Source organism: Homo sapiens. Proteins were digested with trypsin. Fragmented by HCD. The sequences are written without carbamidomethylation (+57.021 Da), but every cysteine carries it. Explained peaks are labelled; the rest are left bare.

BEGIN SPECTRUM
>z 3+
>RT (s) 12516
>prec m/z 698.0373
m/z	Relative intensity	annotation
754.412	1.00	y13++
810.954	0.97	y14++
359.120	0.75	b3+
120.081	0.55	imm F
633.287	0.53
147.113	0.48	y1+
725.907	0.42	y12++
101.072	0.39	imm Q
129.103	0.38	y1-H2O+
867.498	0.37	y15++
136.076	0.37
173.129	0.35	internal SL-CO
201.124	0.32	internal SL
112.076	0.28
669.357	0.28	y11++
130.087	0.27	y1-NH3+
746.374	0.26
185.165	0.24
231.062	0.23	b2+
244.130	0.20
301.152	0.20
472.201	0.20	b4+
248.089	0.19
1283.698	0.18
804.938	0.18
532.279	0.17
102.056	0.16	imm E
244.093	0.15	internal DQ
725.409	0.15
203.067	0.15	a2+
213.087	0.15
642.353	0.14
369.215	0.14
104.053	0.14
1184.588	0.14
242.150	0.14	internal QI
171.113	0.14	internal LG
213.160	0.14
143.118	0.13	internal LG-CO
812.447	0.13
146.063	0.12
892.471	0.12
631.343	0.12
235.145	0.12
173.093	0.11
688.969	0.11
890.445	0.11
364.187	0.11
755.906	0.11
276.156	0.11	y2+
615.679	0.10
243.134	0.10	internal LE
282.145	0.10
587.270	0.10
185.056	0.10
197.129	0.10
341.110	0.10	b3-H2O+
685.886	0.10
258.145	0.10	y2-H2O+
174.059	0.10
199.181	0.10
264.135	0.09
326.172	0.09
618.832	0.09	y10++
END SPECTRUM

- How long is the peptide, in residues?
  Length: 18 residues.

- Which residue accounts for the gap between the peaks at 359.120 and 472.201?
  The two peaks differ by 113.081; this matches leucine or isoleucine (L/I), residue mass 113.084.

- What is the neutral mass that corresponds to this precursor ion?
  Multiplying (m/z − 1.00728) by 3 gives a neutral mass of 2091.090 Da.

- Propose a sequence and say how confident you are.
  DDQILGLTSQLERFSLEK (confidence 0.99)